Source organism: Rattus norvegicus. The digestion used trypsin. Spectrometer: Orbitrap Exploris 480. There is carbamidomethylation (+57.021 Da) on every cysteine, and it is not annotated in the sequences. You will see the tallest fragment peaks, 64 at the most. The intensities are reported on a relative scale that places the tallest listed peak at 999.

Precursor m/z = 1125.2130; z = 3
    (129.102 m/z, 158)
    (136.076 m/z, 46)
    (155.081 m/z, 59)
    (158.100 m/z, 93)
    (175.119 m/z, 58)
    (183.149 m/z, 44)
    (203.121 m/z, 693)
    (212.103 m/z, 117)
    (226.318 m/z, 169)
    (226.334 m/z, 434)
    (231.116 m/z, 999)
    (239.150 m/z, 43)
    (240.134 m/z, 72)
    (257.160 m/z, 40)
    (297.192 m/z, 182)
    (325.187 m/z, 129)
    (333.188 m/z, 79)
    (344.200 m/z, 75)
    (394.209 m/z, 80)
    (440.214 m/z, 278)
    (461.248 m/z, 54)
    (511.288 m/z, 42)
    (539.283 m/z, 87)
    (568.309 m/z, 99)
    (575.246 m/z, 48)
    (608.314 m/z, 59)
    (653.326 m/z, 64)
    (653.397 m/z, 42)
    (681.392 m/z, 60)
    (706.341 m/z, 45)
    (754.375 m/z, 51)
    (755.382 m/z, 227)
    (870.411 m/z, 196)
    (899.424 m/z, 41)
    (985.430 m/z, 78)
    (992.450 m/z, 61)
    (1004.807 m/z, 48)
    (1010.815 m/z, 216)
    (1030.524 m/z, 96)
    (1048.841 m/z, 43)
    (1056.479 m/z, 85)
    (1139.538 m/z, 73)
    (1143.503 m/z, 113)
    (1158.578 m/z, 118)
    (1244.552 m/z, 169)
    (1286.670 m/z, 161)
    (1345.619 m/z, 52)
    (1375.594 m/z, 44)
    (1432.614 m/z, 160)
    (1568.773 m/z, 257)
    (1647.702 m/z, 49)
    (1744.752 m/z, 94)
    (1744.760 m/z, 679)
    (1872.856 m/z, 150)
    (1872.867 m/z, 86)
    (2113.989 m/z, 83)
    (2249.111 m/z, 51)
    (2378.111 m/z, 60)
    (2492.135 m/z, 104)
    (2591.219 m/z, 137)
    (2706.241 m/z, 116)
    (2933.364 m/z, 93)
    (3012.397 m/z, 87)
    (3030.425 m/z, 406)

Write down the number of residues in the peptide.
A total of 31 residues.

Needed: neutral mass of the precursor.
That works out to 3372.617 Da: (m/z − 1.00728) × 3.

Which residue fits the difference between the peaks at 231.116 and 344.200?
Observed difference: 113.084. Matching residue: leucine or isoleucine (L/I). Residue mass: 113.084.

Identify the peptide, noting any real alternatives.
MVIPGGIDVNTYLQKPSQGMTSADDFFQGTR
Est. probability: 99%

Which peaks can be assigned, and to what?
136.076: Imm-Y, 155.081: internal-PG, 175.119: y(1), 203.121: a(2), 212.103: internal-PGG, 231.116: b(2), 257.160: internal-QK, 325.187: internal-IPGG, 333.188: y(3), 344.200: b(3), 440.214: internal-PGGID, 461.248: y(4), 539.283: internal-PGGIDV, 608.314: y(5), 755.382: y(6), 870.411: y(7), 985.430: y(8), 992.450: y(18)-17(2+), 1010.815: y(28)(3+), 1056.479: y(9), 1143.503: y(10), 1244.552: y(11), 1375.594: y(12), 1432.614: y(13), 1647.702: y(15), 1744.760: y(16), 1872.856: y(17), 2113.989: y(19), 2378.111: y(21), 2492.135: y(22), 2591.219: y(23), 2706.241: y(24), 2933.364: y(27), 3012.397: y(28)-18, 3030.425: y(28)